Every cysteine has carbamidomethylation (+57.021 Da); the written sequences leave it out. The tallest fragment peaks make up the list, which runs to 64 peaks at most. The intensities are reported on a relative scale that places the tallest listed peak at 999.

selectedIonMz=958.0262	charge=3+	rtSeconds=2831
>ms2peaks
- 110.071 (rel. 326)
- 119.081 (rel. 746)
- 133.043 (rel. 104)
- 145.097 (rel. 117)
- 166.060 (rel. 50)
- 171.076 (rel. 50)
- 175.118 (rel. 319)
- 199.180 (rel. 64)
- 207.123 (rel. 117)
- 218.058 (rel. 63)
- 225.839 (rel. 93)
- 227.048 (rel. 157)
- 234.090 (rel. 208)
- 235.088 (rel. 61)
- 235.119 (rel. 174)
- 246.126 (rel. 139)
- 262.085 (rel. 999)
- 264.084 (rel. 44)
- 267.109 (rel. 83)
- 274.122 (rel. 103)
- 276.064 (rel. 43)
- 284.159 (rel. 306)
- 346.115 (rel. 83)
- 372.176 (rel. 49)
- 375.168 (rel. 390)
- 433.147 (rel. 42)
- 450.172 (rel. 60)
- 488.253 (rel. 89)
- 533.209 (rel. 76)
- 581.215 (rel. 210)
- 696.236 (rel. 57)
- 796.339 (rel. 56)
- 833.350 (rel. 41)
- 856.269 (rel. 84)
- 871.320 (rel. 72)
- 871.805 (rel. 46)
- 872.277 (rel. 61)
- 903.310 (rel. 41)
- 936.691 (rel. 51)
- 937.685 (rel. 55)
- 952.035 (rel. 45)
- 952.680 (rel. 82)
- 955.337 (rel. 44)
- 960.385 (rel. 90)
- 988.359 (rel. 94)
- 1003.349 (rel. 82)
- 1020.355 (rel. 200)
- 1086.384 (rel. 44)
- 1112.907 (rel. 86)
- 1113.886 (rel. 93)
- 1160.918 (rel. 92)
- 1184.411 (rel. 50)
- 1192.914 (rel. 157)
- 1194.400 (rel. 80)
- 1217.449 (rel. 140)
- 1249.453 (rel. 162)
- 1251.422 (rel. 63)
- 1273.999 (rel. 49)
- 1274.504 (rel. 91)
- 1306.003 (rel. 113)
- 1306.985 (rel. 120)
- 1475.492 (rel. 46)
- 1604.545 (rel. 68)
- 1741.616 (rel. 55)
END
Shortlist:
#1 TCIICGQPHHEEEMM[+15.9949]FCDMCDR - uncertain
#2 TCIICGQPHHEEEM[+15.9949]MFCDMCDR - uncertain
Protein: PHD finger protein 10 (PHF10, Q8WUB8) | Observed mass: 2871.057 Da
Fragment ions for the first candidate: 175.118 is y1, 450.172 is y3, 581.215 is y4, 696.236 is y5, 856.269 is y6, 1003.349 is y7, 903.310 is y13^2+, 1020.355 is y15^2+, 1112.907 is y17^2+, 1192.914 is y18^2+, 1249.453 is y19^2+, 1306.003 is y20^2+, 262.085 is b2, 375.168 is b3, 488.253 is b4, 833.350 is b7, 796.339 is b13^2+, 433.147 is y3-NH3, 1475.492 is y11-CH4SO, 1604.545 is y12-CH4SO, 988.359 is y15-CH4SO^2+, 1160.918 is y18-CH4SO^2+, 1184.411 is y18-NH3^2+, 1217.449 is y19-CH4SO^2+, 1273.999 is y20-CH4SO^2+, 234.090 is a2, 936.691 is parent-CH4SO^3+, 952.035 is parent-H2O^3+, 207.123 is int PH-CO, 218.058 is int CG, 235.119 is int PH, 246.126 is int CI-CO, 267.109 is int HE, 274.122 is int CI, 276.064 is int CD, 346.115 is int CGQ, 372.176 is int PHH, 533.209 is int HHEE, 110.071 is imm. H, 133.043 is imm. C(cam), 1274.504 is y20-CH4SO^2+ M+1

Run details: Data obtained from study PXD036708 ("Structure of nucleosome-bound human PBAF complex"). Sample from Homo sapiens. Protein digestion was performed with trypsin. Fragmentation was carried out by HCD, with Q Exactive as the instrument.